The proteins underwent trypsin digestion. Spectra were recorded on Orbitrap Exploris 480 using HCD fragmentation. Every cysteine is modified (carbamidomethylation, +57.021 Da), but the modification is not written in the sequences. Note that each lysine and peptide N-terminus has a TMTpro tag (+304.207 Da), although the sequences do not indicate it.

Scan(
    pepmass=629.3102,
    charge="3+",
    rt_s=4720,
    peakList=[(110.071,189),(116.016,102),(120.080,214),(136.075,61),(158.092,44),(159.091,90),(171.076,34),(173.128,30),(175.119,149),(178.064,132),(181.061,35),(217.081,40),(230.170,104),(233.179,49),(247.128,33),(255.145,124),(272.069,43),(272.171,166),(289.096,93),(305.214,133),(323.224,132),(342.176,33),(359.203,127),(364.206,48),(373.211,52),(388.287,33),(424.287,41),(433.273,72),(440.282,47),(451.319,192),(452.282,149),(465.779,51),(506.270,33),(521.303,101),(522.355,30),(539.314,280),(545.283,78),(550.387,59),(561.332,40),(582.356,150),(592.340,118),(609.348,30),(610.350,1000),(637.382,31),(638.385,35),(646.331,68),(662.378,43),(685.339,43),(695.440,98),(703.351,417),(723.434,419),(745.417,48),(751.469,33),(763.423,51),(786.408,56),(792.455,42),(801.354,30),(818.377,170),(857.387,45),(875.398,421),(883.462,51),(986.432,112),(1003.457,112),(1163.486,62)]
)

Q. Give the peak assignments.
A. 175.119 is y1+ +R, 272.171 is y2+ +P, 359.203 is y3+ +S, 545.283 is y4+ +W, 646.331 is y5+ +T, 703.351 is y6+ +G, 818.377 is y7+ +D, 875.398 is y8+ +G, 1003.457 is y9+ +Q, 1163.486 is y10+ +C, 452.282 is b1+ +F, 539.314 is b2+ +S, 610.350 is b3+ +A, 723.434 is b4+ +I, 883.462 is b5+ +C, 158.092 is y1-NH3+, 255.145 is y2-NH3+, 342.176 is y3-NH3+, 685.339 is y6-H2O+, 801.354 is y7-NH3+, 857.387 is y8-H2O+, 986.432 is y9-NH3+, 521.303 is b2-H2O+, 592.340 is b3-H2O+, 424.287 is a1+, 582.356 is a3+, 695.440 is a4+, 289.096 is internal-CQ, 120.080 is immonium F, 159.091 is immonium W, 305.214 is intact tag

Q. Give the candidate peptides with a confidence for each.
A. FSAICQGDGTWSPR (confidence 0.99)

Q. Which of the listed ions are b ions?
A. b1, b2, b3, b4 and b5.

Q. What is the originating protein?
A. C4b-binding protein alpha chain (C4BPA, P04003), residues 405 to 418.

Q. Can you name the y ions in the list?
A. y1, y2, y3, y4, y5, y6, y7, y8, y9 and y10.